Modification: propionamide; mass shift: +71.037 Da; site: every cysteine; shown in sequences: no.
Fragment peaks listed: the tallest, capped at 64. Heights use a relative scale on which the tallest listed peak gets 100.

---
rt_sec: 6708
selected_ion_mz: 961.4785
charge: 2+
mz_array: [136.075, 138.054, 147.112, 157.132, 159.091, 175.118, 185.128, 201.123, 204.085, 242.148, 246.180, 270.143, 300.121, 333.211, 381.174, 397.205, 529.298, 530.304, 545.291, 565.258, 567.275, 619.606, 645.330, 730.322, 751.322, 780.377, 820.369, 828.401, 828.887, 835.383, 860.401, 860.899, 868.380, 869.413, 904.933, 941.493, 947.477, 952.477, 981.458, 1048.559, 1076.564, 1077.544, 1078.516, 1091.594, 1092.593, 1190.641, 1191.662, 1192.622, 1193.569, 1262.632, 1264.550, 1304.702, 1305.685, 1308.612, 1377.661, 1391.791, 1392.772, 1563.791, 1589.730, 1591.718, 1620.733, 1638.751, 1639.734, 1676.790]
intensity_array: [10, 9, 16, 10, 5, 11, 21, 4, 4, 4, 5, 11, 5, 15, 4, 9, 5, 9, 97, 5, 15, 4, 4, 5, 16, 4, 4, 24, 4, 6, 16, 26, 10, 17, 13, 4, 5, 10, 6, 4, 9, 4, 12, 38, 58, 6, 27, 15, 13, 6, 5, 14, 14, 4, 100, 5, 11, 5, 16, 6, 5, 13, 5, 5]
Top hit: no peptide assigned
Measured neutral mass: 1920.942 Da

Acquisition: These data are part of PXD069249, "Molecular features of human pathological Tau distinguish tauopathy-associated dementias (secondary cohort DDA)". The origin of the sample is Homo sapiens. Experimental condition: material: brain tissue, Brodmann area 39; extract: sarkosyl-insoluble fraction; clinical group: corticobasal degeneration. Proteolytic enzyme: trypsin. Spectra were acquired by HCD fragmentation; the instrument was Q Exactive HF.